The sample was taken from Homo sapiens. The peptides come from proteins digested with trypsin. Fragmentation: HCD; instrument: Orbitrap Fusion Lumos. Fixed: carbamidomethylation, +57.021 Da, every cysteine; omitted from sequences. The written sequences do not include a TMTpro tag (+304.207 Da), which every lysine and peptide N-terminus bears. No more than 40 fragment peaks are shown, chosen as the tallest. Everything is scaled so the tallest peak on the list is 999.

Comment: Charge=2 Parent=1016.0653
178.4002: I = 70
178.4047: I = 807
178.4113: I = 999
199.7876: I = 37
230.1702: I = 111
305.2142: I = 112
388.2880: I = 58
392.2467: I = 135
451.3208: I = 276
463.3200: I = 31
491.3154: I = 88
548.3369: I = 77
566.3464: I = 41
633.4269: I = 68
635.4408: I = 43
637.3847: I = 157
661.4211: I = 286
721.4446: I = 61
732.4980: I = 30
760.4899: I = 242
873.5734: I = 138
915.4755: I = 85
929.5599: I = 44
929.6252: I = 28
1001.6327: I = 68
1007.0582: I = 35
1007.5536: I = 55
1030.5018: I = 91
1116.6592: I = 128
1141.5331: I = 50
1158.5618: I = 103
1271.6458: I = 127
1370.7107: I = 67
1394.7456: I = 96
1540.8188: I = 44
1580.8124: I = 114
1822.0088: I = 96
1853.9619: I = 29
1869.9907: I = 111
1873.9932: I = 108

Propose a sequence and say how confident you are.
{"SVGLVIQDYDADK": 0.99}

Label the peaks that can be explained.
305.21,cleaved tag
392.25,b(1)+
451.32,y(1)+
463.32,a(2)+
491.32,b(2)+
548.34,b(3)+
566.35,y(2)+
633.43,a(4)+
637.38,y(3)+
661.42,b(4)+
732.50,a(5)+
760.49,b(5)+
873.57,b(6)+
915.48,y(5)+
1001.63,b(7)+
1007.06,prec-H2O++
1007.55,prec-NH3++
1030.50,y(6)+
1116.66,b(8)+
1141.53,y(7)-NH3+
1158.56,y(7)+
1271.65,y(8)+
1370.71,y(9)+
1394.75,b(10)+
1540.82,y(11)+
1580.81,b(12)+

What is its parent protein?
Copine-3 (CPNE3, O75131), residues 328 to 340.

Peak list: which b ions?
b1, b2, b3, b4, b5, b6, b7, b8, b10 and b12.

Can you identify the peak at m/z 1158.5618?
It is y(7)+ at m/z 1158.5618: the last 7 residues (QDYDADK), charge 1+.

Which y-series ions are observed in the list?
y1, y2, y3, y5, y6, y7, y8, y9 and y11.